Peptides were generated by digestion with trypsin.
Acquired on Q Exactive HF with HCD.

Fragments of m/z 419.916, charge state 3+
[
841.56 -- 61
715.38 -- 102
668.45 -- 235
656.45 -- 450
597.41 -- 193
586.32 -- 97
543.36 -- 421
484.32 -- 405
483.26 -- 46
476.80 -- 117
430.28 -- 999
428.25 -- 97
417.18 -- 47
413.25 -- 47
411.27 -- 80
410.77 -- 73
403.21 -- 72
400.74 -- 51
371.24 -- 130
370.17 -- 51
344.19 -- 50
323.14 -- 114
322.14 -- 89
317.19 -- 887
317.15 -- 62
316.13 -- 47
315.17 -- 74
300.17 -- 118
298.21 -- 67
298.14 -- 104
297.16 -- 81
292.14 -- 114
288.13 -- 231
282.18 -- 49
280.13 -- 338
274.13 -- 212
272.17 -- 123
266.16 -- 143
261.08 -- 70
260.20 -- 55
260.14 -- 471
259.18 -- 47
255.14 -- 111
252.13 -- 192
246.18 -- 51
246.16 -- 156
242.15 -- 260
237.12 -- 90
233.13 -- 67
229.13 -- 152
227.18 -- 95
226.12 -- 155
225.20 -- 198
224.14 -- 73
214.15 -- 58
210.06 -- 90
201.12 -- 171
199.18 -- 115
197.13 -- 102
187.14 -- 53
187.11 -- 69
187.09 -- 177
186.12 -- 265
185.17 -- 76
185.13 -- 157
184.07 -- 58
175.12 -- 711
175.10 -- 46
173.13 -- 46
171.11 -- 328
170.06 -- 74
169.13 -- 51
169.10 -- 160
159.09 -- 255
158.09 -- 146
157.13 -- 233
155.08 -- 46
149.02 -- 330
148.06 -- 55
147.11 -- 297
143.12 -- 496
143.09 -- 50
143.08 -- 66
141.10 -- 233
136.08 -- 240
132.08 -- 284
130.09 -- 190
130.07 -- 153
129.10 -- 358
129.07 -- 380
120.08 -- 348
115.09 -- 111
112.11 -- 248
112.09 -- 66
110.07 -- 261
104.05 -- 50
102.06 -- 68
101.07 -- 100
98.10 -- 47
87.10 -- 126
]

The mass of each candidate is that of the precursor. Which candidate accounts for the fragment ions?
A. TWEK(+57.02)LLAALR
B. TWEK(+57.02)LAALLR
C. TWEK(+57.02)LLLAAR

C

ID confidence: 0.90
Fragment ions: {"y4": 430.28, "y3": 317.19, "y1": 175.12, "a2": 260.14, "y6": 656.45, "y5": 543.36, "W immonium": 159.09, "b2": 288.13, "y2": 246.16, "y2-NH3": 229.13, "y1-NH3": 158.09, "y3-NH3": 300.17, "y8-H2O++": 476.80, "b5": 715.38, "int(EK(+57.02)L)": 428.25, "E immonium": 102.06, "int(LLA)": 298.21, "R-NH3 immonium": 112.09, "y7": 841.56, "b3": 417.18, "y4-NH3": 413.25}